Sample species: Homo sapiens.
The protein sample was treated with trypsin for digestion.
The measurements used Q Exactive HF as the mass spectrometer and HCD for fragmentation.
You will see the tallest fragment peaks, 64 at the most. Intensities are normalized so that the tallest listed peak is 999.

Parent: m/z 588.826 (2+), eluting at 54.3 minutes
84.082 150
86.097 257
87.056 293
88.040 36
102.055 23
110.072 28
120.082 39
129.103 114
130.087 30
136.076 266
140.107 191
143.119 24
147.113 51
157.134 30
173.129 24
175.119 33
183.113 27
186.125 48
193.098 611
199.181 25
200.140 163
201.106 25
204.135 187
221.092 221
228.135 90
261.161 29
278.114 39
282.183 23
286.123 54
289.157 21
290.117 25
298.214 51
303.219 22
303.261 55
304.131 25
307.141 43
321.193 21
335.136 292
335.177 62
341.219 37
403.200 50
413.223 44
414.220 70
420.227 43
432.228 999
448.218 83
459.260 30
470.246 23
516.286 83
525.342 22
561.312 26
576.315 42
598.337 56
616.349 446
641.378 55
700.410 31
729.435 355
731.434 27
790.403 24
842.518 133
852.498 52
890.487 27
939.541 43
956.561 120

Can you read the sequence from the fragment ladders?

Precursor m/z = 588.826, charge = 2+, neutral mass = 1175.637 Da.

y series, C-terminal residue first, counted from water plus a proton (19.018):
y1 147.113: +128.095 = K
y2 204.135: +57.022 = G
y3 335.177: +131.042 = M
y4 432.228: +97.051 = P
y? 616.349: +184.121 = a gap, perhaps A + L/I
y? 729.435: +113.086 = L/I
y? 842.518: +113.083 = L/I
y? 956.561: +114.043 = N
Whole peptide (MH+) minus the last y ion: 220.08 = a gap, perhaps G + Y

Reading the b ions from the N-terminus, with a proton (1.007) as the start:
b2 221.092: +220.085 = a gap, perhaps G + Y
b3 335.136: +114.044 = N
b4 448.218: +113.082 = L/I

Putting the steps together: <220.085>NLL<184.121>PMGK. This is not a full sequence. L = Leu or Ile.

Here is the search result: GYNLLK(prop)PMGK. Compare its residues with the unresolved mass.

- GY: calculated 220.085, observed 220.085
- K(prop): calculated 184.121, observed 184.121
Total: 1175.637 Da calculated, 1175.637 Da from the precursor.

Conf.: probable, 90%
Ions assigned: 147.113 [y1], 204.135 [y2], 335.177 [y3], 432.228 [y4], 616.349 [y5], 729.435 [y6], 842.518 [y7], 956.561 [y8], 221.092 [b2], 335.136 [b3], 448.218 [b4], 129.103 [y1-H2O], 130.087 [y1-NH3], 186.125 [y2-H2O], 414.220 [y4-H2O], 939.541 [y8-NH3], 193.098 [a2], 307.141 [a3], 420.227 [a4], 200.140 [internal NL-CO], 228.135 [internal NL], 278.114 [internal YN], 282.183 [internal K(prop)P], 286.123 [internal PMG], 298.214 [internal LK(prop)], 341.219 [internal NLL], 413.223 [internal K(prop)PM], 470.246 [internal K(prop)PMG], 525.342 [internal NLLK(prop)], 84.082 [imm(K-NH3)], 86.097 [imm(L/I)], 87.056 [imm(N)], 136.076 [imm(Y)]